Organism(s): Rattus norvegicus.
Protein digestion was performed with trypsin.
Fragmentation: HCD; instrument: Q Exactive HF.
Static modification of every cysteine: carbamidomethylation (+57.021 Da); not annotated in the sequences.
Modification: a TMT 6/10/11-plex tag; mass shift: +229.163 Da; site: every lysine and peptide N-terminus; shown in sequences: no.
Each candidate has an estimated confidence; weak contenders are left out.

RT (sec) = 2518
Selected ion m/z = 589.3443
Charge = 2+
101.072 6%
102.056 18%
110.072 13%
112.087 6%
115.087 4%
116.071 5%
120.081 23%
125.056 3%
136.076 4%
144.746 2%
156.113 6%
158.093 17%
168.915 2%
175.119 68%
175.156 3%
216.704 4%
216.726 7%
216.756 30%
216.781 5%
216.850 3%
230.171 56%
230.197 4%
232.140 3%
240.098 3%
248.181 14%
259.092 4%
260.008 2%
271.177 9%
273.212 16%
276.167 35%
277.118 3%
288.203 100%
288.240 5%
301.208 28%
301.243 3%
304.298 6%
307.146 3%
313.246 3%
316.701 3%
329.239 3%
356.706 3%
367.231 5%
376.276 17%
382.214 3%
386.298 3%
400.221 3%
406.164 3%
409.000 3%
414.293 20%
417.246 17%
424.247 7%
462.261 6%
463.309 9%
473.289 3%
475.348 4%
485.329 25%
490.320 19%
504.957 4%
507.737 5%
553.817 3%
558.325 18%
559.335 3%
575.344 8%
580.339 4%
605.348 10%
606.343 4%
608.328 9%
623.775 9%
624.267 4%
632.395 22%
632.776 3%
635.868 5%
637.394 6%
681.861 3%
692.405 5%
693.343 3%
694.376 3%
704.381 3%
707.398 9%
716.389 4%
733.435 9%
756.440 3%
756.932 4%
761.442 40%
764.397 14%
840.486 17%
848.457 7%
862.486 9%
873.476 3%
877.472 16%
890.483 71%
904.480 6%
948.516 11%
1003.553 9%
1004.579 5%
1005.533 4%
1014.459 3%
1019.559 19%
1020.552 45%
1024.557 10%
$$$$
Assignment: ALAFEELR
Match confidence: secure, 99%
Mods: only the fixed ones
Precursor mass error: +3.0 ppm
Backbone bonds with an ion: 7 of 7
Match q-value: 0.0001
Neutral mass: 1176.674 Da
Peak annotations: 175.12 [y1] | 288.20 [y2] | 417.25 [y3] | 764.40 [y6] | 877.47 [y7] | 301.21 [b1] | 414.29 [b2] | 485.33 [b3] | 632.40 [b4] | 761.44 [b5] | 890.48 [b6] | 158.09 [y1-NH3] | 271.18 [y2-NH3] | 400.22 [y3-NH3] | 273.21 [a1] | 386.30 [a2] | 862.49 [a6] | 580.34 [precursor-H2O++] | 259.09 [internal EE] | 277.12 [internal FE] | 406.16 [internal FEE] | 102.06 [E immonium] | 112.09 [R-NH3 immonium] | 120.08 [F immonium] | 230.17 [tag ion]